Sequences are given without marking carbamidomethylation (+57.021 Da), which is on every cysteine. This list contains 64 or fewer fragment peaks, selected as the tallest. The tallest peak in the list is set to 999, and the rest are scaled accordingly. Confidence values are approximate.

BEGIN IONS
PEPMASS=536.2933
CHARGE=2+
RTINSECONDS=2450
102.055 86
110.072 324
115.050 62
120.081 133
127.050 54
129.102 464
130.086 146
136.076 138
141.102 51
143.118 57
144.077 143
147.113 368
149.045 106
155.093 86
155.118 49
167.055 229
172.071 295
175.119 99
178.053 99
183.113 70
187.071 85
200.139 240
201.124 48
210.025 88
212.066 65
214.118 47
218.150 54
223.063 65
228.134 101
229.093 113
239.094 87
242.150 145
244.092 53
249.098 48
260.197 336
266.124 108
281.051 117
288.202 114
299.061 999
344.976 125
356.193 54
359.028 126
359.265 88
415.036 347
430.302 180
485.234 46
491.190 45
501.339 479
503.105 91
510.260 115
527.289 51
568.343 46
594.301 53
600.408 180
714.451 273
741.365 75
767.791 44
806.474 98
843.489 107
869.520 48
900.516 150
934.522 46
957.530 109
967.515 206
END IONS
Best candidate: NGGENVAAVLK (99%)
PTMs: none
Formula: C45H78N14O16
Precursor mass error: +0.0 ppm
Intensity explained: 42%
Bond coverage: 10 of 10
Observed mass: 1070.572 Da
Residues the ladder does not order: none
Identified fragments:
501.339 → y5
129.102 → y1-H2O
147.113 → y1
260.197 → y2
172.071 → b2
714.451 → y7
600.408 → y6
430.302 → y4
900.516 → y9
130.086 → y1-NH3
242.150 → int(VAA)
144.077 → a2
229.093 → b3
957.530 → y10
843.489 → y8
359.265 → y3
102.055 → immonium E
212.066 → b3-NH3
356.193 → int(NVAA)
244.092 → int(GGE)
527.289 → prec-H2O 2+

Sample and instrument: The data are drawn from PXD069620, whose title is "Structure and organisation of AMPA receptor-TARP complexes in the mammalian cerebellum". The sample is from Sus scrofa domesticus. Conditions of this sample: material: cerebellar synaptosome AMPA receptor complexes; treatment: GluA4 nanobody (Nb74) pull-down. enzyme=trypsin. Run on Q Exactive Plus, fragmented with HCD.